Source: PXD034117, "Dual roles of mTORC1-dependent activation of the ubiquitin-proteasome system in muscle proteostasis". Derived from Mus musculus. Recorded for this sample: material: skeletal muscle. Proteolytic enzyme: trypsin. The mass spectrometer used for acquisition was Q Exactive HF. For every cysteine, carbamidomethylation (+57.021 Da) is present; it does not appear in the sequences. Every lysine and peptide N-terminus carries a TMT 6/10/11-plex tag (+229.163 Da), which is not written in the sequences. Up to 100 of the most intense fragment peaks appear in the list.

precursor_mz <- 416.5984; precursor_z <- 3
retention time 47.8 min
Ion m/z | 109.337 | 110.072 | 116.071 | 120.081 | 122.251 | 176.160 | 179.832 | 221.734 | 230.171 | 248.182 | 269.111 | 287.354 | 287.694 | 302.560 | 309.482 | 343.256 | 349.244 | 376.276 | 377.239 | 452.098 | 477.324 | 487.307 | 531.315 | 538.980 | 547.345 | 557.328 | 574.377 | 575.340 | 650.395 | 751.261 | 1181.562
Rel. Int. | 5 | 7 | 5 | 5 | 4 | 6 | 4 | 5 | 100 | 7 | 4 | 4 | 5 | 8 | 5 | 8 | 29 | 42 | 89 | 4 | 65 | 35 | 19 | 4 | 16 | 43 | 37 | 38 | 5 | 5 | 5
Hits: {"FPTVPTK": "98%"}
Monoisotopic mass: 1246.7691 Da | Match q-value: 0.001 | Protein's organism: Mus musculus | Neutral mass: 1246.773 Da | Residues the ladder does not order: P2-T3
Annotation:
| m/z | ion |
|---|---|
| 120.081 | Imm-F |
| 230.171 | tag ion |
| 287.694 | y3++ |
| 349.244 | a1 |
| 376.276 | y1 |
| 377.239 | b1 |
| 477.324 | y2 |
| 547.345 | a3 |
| 557.328 | b3-H2O |
| 574.377 | y3 |
| 575.340 | b3 |